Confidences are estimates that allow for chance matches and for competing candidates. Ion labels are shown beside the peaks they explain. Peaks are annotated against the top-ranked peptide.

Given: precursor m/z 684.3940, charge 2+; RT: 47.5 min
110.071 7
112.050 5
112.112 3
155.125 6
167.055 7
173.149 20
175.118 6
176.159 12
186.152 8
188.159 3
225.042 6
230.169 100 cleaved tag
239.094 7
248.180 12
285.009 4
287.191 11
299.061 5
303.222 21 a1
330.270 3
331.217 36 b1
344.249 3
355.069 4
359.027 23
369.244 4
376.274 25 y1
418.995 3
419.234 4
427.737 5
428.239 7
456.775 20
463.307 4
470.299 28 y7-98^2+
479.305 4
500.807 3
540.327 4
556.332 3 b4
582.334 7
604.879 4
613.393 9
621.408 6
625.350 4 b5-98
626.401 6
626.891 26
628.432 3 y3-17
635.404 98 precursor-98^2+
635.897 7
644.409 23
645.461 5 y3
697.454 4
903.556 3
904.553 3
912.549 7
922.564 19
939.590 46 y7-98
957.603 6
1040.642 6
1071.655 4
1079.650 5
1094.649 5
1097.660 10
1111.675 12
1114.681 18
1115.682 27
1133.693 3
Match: (tmt)-TPGAS(ph)LRK(tmt)
How sure: good, 95%
Elemental formula: C51[13C]8H105N14[15N]2O18P | Calculated mass: 1366.7739 Da | Mass error: -0.4 ppm | Explained intensity: 46% | Bonds covered: 4 of 7 | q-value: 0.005 | Source protein: Neurofibromin (NF1, P21359) | Taxon: Homo sapiens | Precursor neutral mass: 1366.773 Da

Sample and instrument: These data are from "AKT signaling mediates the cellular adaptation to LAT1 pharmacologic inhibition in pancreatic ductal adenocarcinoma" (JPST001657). Taxon: Homo sapiens. Protein digestion was performed with trypsin. Instrument used: Q Exactive.